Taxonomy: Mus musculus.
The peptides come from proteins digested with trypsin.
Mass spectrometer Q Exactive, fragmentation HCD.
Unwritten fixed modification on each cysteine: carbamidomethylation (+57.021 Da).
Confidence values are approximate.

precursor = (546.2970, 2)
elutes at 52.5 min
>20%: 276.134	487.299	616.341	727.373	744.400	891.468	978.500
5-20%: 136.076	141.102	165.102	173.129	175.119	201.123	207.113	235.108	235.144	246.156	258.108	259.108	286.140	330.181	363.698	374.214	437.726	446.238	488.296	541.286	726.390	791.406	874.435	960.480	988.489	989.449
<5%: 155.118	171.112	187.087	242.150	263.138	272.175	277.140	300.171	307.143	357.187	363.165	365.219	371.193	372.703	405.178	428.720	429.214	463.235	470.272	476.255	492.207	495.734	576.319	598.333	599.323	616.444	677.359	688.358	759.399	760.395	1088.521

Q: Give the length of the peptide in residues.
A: Its length is 9 residues.

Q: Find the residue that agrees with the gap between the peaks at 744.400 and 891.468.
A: The peaks are 147.068 apart, matching phenylalanine (F) with residue mass 147.068.

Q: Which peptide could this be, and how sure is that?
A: LSFQELQAR (0.99)

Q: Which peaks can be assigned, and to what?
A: a_2 = 173.129, y_1 = 175.119, b_2 = 201.123, internal SF-CO = 207.113, internal SF = 235.108, internal LQ = 242.150, y_2 = 246.156, internal QE = 258.108, internal FQ = 276.134, b_3-H2O = 330.181, y_3-NH3 = 357.187, internal SFQ = 363.165, y_6-H2O²⁺ = 363.698, internal QEL = 371.193, y_6²⁺ = 372.703, y_3 = 374.214, internal FQE = 405.178, y_7-NH3²⁺ = 437.726, y_7²⁺ = 446.238, y_4-NH3 = 470.272, b_4 = 476.255, y_4 = 487.299, internal SFQE = 492.207, y_5-H2O = 598.333, y_5 = 616.341, y_6-H2O = 726.390, y_6-NH3 = 727.373, y_6 = 744.400, y_7-NH3 = 874.435, y_7 = 891.468, y_8 = 978.500

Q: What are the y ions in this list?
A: y1, y2, y3, y4, y5, y6, y7 and y8.

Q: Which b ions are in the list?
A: b2 and b4.

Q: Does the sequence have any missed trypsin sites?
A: Missed cleavages: none.

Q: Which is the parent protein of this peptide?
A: Semaphorin-3B (Sema3b, Q62177), residues 33 to 41.